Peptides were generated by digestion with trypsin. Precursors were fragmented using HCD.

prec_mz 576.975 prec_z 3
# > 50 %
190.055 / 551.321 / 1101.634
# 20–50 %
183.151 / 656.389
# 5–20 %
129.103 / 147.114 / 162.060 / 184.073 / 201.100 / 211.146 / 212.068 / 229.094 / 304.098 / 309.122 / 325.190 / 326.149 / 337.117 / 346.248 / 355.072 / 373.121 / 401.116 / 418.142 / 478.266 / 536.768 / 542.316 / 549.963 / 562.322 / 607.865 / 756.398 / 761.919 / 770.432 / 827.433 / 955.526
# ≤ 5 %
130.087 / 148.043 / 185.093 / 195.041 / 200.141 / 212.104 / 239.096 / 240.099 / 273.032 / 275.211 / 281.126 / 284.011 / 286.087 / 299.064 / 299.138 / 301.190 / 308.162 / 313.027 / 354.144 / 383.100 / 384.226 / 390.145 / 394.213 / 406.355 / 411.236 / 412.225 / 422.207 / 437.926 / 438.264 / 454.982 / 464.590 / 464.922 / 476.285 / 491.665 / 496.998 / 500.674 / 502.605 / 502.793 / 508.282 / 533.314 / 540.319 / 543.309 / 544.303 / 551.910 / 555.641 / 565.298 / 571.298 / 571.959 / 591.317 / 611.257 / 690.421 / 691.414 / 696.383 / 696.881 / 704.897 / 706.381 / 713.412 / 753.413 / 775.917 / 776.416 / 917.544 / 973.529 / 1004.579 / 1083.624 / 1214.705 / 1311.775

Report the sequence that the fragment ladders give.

With m/z 576.975 and charge 3+, the precursor has a neutral mass of 1727.903 Da.

y ions in order from the C-terminus, measured from water plus a proton (19.018):
y1 147.114: +128.096 = K
y2 275.211: +128.097 = K
y3 346.248: +71.037 = A
y5 562.322: +216.074 = maybe D + T, or E + S; order not shown
y6 690.421: +128.099 = K
y8 917.544: +227.123 = maybe A + R, or L/I + N, or Q + V; order not shown
y9 1004.579: +87.035 = S
y10 1101.634: +97.055 = P
y12 1311.775: +210.141 = maybe L/I + P; order not shown
What is left from the last y ion to MH+: 417.14 = an unassigned stretch

b series, read from the N-terminus, beginning at a proton (1.007):
b1 190.055: +189.048 = M(+15.99) with the terminal +42.01
b2 304.098: +114.043 = N
b3 418.142: +114.044 = N

From these steps alone: (ac)-M(ox)NN(210.141 Da)PS(227.123 Da)K(216.074 Da)AKK.

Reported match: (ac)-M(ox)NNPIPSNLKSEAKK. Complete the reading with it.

PI accounts for the 210.141 gap (calc. 210.137).
NL accounts for the 227.123 gap (calc. 227.127).
SE accounts for the 216.074 gap (calc. 216.075).
Peptide mass: 1727.888 Da (calculated).

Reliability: high
Peak assignments:
mz,ion
129.103,y1-H2O
130.087,y1-NH3
147.114,y1
162.060,a1
183.151,internal PI-CO
185.093,internal PS
190.055,b1
200.141,internal AK
201.100,internal NN-CO
211.146,internal PI
212.104,internal NP
229.094,internal NN
240.099,b2-CH4SO
275.211,y2
281.126,internal PSN-H2O
286.087,b2-H2O
299.138,internal PSN
304.098,b2
325.190,internal NPI
326.149,internal NNP
346.248,y3
354.144,b3-CH4SO
390.145,a3
401.116,b3-NH3
412.225,internal IPSN
418.142,b3
437.926,y12(3+)
502.793,y9(2+)
540.319,internal PSNLK
542.316,y10-H2O(2+)
551.321,y10(2+)
555.641,precursor-CH4SO(3+)
562.322,y5
571.298,precursor-NH3(3+)
607.865,y11(2+)
611.257,b5-NH3
656.389,y12(2+)
690.421,y6
704.897,y13-NH3(2+)
713.412,y13(2+)
761.919,y14-NH3(2+)
770.432,y14(2+)
917.544,y8
1004.579,y9
1083.624,y10-H2O
1101.634,y10
1311.775,y12